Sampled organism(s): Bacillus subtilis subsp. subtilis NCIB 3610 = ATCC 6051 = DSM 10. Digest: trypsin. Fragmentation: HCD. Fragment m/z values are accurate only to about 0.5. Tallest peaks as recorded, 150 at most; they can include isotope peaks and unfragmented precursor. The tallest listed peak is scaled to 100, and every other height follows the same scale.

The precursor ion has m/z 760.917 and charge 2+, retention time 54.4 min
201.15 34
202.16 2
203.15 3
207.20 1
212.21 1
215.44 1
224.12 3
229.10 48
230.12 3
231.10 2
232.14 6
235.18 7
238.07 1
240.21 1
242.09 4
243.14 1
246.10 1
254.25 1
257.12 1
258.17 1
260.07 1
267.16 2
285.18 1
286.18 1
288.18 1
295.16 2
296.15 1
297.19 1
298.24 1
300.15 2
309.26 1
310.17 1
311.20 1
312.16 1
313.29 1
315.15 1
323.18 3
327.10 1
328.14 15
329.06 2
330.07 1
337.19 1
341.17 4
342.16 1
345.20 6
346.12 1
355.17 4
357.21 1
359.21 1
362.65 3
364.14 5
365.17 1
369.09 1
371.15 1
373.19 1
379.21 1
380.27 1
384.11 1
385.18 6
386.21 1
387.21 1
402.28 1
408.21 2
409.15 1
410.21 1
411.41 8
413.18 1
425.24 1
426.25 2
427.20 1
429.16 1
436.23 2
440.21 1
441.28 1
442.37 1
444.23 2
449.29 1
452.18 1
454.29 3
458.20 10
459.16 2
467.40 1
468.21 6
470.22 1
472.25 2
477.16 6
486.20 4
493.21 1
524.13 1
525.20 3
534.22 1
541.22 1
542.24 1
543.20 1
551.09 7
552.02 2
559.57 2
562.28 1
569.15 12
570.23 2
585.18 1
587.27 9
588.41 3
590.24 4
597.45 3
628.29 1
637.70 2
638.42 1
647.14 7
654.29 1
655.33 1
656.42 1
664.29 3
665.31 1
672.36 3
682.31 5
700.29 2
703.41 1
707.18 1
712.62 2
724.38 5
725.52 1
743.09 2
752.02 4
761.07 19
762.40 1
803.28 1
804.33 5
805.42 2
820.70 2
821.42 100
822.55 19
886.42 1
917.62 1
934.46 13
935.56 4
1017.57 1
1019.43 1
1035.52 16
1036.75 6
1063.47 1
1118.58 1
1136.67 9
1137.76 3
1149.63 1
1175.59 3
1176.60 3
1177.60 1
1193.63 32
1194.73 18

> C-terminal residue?
Arginine (R)

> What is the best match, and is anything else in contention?
PMVGTTIPHEIIGR (prob. 99%)

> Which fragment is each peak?
  232.14 y2+
  345.20 y3+
  724.38 y6+
  821.42 y7+
  1035.52 y9+
  1136.67 y10+
  1193.63 y11+
  597.45 y11++
  229.10 b2+
  328.14 b3+
  385.18 b4+
  486.20 b5+
  804.33 y7-NH3+
  1175.59 y11-H2O+
  468.21 b5-H2O+
  682.31 b7-H2O+
  201.15 a2+
  672.36 a7+
  458.20 y4+ or a5+
  569.15 y10++ or b6-H2O+
  587.27 b6+ or y5+
  934.46 b9+ or y8+
  752.02 precursor-H2O++
  386.21 b4+ M+1
  725.52 y6+ M+1
  805.42 y7-NH3+ M+1
  822.55 y7+ M+1
  1137.76 y10+ M+1
  1194.73 y11+ M+1

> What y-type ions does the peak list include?
y2, y3, y6, y7, y9, y10 and y11.

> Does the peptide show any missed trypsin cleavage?
None.